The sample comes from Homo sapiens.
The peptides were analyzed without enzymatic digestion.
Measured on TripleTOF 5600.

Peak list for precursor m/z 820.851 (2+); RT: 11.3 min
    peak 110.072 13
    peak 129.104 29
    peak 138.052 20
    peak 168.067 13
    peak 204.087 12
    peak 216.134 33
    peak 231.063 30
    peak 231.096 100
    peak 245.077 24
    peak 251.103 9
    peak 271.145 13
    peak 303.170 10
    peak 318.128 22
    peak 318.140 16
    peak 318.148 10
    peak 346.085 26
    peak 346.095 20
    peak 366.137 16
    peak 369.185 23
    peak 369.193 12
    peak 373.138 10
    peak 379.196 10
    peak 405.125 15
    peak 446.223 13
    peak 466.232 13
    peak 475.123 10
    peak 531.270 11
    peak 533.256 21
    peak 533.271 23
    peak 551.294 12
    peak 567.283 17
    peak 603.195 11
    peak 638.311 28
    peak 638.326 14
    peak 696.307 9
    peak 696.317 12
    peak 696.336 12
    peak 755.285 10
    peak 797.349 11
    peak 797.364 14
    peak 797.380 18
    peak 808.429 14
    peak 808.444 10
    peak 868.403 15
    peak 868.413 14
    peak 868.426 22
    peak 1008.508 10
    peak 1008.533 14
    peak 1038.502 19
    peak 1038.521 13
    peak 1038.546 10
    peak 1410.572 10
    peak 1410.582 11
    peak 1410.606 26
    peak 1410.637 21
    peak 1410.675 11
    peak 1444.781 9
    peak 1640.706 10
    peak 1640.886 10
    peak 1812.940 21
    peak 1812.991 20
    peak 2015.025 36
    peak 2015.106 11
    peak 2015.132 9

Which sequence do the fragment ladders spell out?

The precursor ion (m/z 820.851, charge 2+) has a neutral mass of 1639.687 Da.

Reading from the C-terminal end, the y series starts at water plus a proton (19.018):
y2 231.096: +212.078 = possibly D + P
y3 318.128: +87.032 = S
y4 446.223: +128.095 = K
y5 533.256: +87.033 = S
y6 696.317: +163.061 = Y
y7 797.364: +101.047 = T
y8 868.403: +71.039 = A
y10 1038.502: +170.099 = possibly A + V, or G + L/I
y? 1410.637: +372.135 = unidentified residues
Step from the last y ion to MH+: 230.06 = tentatively D + D

Reading from the N-terminal end, the b series starts at a proton (1.007):
b2 231.063: +230.056 = tentatively D + D
b3 346.085: +115.022 = D
b4 475.123: +129.038 = E
b5 603.195: +128.072 = Q
b? 1410.606: +807.411 = unidentified residues
Last b ion to MH+ minus water: 212.08 = possibly D + P

So far the sequence reads [230.056 Da]DEQ[170.099 Da]ATYSKS[212.078 Da], with masses in place of the unread parts.

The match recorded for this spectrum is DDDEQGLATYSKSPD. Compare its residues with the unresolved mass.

230.056: DD, 230.054 by calculation
170.099: GL, 170.106 by calculation
212.078: PD, 212.080 by calculation
Calculated mass 1639.685 Da; observed 1639.687 Da.

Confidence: 99%
Peaks accounted for: 231.096 -> y2; 318.128 -> y3; 446.223 -> y4; 533.256 -> y5; 696.317 -> y6; 797.364 -> y7; 868.403 -> y8; 1038.502 -> y10; 1410.637 -> y13; 231.063 -> b2; 346.085 -> b3; 475.123 -> b4; 603.195 -> b5; 1410.606 -> b13; 755.285 -> b7-H2O; 379.196 -> internal YSK